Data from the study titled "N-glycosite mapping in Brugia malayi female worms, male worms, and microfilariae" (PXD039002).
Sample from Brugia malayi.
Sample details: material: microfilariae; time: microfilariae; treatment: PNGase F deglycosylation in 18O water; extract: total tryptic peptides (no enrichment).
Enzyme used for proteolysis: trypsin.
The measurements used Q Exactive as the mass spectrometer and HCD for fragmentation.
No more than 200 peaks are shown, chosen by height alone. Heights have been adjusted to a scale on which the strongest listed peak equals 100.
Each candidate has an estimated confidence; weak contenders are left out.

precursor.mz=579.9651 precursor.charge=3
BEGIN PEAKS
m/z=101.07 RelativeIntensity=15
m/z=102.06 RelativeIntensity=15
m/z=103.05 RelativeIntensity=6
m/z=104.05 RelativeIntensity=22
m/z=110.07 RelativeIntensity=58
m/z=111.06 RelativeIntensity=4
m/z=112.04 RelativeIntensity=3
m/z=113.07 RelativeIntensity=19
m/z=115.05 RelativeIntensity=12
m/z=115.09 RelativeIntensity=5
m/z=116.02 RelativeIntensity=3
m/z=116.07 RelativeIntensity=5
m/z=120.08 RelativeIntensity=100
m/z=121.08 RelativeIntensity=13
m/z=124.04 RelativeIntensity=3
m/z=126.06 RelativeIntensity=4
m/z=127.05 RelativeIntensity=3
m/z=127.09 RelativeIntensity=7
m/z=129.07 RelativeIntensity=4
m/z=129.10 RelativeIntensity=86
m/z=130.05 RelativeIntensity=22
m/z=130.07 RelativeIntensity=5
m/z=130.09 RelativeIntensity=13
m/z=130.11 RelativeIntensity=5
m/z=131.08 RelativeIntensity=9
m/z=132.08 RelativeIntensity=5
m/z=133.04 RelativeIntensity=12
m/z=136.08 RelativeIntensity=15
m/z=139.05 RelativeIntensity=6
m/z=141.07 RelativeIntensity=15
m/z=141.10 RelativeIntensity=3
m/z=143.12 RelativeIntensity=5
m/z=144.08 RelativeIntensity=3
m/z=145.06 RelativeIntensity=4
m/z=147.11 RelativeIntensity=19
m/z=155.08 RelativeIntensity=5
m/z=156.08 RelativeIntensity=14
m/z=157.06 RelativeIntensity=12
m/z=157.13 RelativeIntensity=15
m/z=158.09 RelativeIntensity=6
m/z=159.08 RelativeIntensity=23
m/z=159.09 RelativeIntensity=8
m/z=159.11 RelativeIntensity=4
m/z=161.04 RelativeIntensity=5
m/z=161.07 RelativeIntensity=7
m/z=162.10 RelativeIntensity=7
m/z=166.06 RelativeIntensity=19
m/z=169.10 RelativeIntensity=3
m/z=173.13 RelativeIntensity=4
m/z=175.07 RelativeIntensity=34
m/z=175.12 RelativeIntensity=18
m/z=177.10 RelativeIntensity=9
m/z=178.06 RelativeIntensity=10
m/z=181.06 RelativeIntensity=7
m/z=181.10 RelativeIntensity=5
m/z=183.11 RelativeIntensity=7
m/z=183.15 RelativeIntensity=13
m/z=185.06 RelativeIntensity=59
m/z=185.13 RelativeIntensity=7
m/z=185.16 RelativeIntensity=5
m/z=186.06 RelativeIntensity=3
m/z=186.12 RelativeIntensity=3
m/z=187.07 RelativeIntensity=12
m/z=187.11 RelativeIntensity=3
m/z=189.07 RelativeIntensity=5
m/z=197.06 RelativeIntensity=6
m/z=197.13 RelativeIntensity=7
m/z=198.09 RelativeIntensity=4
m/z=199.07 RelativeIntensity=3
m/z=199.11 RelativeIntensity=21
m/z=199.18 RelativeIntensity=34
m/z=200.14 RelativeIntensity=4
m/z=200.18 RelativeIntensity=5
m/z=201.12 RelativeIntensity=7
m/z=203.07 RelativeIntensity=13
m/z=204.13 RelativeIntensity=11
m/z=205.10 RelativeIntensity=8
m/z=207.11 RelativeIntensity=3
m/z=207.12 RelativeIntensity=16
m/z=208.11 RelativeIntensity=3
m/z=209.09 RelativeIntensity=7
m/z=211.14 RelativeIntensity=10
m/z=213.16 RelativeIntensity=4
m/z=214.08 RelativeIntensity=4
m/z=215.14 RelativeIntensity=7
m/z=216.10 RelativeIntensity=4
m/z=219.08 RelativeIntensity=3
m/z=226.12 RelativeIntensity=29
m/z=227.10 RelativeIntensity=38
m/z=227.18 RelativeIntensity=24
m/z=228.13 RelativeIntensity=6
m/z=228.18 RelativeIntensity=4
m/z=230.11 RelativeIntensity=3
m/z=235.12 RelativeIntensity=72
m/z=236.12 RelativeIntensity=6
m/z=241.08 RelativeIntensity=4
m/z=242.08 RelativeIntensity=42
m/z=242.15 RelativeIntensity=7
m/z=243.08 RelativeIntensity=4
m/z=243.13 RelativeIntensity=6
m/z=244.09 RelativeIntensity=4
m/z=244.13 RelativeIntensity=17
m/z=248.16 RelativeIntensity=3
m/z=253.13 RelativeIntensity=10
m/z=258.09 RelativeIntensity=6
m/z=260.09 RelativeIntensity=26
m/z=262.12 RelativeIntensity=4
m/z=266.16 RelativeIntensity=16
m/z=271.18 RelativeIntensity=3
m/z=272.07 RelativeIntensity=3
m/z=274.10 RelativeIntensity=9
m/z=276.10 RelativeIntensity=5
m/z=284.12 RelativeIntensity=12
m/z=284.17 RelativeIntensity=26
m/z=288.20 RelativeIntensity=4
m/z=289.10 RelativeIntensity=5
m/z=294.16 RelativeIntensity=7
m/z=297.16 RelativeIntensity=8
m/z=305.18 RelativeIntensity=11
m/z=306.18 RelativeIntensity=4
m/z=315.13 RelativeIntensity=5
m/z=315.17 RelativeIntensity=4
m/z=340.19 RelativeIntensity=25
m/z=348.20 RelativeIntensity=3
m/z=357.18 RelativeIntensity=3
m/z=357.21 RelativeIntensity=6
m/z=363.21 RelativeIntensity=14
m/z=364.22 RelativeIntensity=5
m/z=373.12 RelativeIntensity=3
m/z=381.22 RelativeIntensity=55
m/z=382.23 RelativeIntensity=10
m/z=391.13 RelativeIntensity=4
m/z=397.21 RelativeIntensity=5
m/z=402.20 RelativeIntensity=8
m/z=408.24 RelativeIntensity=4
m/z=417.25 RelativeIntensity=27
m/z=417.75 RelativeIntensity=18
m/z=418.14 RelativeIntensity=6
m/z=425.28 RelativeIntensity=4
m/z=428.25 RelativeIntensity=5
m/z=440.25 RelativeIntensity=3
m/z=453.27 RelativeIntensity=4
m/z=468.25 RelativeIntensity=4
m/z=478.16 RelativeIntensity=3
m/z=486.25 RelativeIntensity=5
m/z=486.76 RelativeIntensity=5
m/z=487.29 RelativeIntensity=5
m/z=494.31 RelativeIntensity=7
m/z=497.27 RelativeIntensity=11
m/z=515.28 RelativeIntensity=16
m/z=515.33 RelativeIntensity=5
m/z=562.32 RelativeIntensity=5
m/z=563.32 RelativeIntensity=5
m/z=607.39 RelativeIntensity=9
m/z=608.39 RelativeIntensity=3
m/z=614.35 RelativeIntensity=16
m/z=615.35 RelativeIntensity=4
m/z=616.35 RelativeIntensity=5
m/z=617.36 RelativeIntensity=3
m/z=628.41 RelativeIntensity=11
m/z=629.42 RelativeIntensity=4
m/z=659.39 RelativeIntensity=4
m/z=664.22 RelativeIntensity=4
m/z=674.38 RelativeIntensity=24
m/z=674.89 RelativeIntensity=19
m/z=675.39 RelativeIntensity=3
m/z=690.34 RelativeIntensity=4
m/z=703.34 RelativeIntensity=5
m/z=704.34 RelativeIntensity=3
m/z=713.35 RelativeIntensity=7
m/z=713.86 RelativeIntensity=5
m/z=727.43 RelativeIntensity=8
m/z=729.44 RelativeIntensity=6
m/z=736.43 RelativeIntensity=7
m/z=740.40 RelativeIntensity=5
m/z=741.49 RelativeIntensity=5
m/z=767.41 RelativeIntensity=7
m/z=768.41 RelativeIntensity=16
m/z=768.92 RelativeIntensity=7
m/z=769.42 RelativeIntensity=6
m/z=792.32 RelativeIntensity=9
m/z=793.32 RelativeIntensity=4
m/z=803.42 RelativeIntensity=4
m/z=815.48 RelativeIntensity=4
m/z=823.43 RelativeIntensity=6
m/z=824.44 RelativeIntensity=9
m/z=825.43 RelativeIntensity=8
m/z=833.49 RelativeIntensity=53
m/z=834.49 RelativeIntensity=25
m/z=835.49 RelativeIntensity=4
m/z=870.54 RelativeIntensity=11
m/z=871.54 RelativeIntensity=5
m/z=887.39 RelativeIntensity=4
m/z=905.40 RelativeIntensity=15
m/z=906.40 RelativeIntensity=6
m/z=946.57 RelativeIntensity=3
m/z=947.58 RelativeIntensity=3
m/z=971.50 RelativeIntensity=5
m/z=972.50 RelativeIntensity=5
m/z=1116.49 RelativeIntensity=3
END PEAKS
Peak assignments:
y1 147.11
y2 284.17
y3 381.22
y4 494.31
y5 607.39
y6 736.43
y7 833.49
y7++ 417.25
y8 946.57
y12++ 674.38
y14++ 768.41
b2 203.07
b3 260.09
b4 391.13
b5 478.16
b7 664.22
b8 792.32
b9 905.40
y1-H2O 129.10
y1-NH3 130.09
y2-H2O 266.16
y3-H2O 363.21
y7-H2O 815.48
y7-H2O++ 408.24
y15-NH3++ 803.42
b2-H2O 185.06
b3-H2O 242.08
b4-H2O 373.12
b9-H2O 887.39
a2 175.07
internal SGM-H2O 258.09
internal SAD 274.10
internal SGM 276.10
internal ADK 315.17
internal IPE 340.19
internal LPH 348.20
internal DKI 357.21
internal SADK 402.20
internal ADKI 428.25
internal IPEI 453.27
imm E 102.06
imm M 104.05
imm H 110.07
b2-H2O isotope 186.06
b3-H2O isotope 243.08
y3-H2O isotope 364.22
y3 isotope 382.23
y7++ isotope 417.75
y5 isotope 608.39
y12++ isotope 674.89
y12++ 2nd isotope 675.39
y14++ isotope 768.92
y14++ 2nd isotope 769.42
b8 isotope 793.32
y7 isotope 834.49
y7 2nd isotope 835.49
b9 isotope 906.40
y8 isotope 947.58
Best hit: DSGMSADKIPEILPHK (confidence 0.99)
PTMs: none
Molecular formula: C75H124N20O25S
Calculated mass: 1736.8767 Da
Precursor mass error: -1.9 ppm
Cleavages seen: 13 of 15
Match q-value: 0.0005
Protein: Glucose-6-phosphate isomerase (bma-gpi-1, A0A0I9NC48)
Location: 821-836
Taxon: Brugia malayi